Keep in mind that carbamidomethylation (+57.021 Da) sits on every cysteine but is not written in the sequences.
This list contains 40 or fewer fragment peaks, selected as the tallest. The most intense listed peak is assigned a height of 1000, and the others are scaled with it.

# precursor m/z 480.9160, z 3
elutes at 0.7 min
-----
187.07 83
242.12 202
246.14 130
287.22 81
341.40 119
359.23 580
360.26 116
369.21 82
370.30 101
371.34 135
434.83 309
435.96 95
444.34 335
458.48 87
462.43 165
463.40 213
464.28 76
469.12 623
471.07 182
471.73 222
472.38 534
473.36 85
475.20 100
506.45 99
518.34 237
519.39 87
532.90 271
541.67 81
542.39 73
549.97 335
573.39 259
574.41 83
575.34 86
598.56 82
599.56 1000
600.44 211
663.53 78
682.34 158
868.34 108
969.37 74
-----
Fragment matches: {"y2": 246.14, "y3": 359.23, "y4": 472.38, "y5": 573.39, "y5++": 287.22, "b3": 369.21, "b6": 682.34, "b7++": 370.30, "b8": 868.34, "b8++": 434.83, "b9": 969.37, "b10++": 541.67, "b11++": 598.56, "y7-H2O++": 371.34, "b10-H2O++": 532.90, "precursor-H2O+++": 475.20, "y3 M+1": 360.26, "y4 M+1": 473.36, "y5 M+1": 574.41}
Assignment: (+26)-EGRPSEGETLIAR - possible

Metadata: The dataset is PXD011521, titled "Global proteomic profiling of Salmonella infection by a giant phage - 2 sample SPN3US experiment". The protease used was trypsin. Instrument | LTQ Orbitrap Velos. Fragment tolerance: 0.5 m/z.